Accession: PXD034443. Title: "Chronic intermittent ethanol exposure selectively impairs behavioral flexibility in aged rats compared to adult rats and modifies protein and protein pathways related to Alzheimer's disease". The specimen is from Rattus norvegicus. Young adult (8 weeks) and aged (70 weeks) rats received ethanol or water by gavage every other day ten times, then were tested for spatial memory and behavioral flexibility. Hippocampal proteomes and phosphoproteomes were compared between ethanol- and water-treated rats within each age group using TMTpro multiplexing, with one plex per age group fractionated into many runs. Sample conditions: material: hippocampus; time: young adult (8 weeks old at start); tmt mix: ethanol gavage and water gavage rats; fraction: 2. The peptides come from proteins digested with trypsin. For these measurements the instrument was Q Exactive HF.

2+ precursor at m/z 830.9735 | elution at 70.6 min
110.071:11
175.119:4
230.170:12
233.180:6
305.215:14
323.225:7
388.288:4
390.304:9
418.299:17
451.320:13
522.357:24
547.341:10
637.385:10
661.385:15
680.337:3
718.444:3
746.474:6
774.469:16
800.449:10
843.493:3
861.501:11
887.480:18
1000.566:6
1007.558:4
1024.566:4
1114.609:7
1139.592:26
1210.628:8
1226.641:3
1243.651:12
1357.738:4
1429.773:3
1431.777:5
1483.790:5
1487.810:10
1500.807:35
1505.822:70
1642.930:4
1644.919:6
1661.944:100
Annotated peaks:
451.32	y1
522.36	y2
637.39	y3
800.45	y4
887.48	y5
1000.57	y6
1114.61	y7
1243.65	y8
418.30	b1
547.34	b2
661.39	b3
774.47	b4
861.50	b5
1024.57	b6
1139.59	b7
1210.63	b8
843.49	b5-H2O
390.30	a1
746.47	a4
305.22	intact tag
Putative peptide: [TMTpro]-IENLSYDAK[TMTpro] 99%
Calculated monoisotopic mass: 1659.9329 Da | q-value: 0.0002 | Observed mass: 1659.932 Da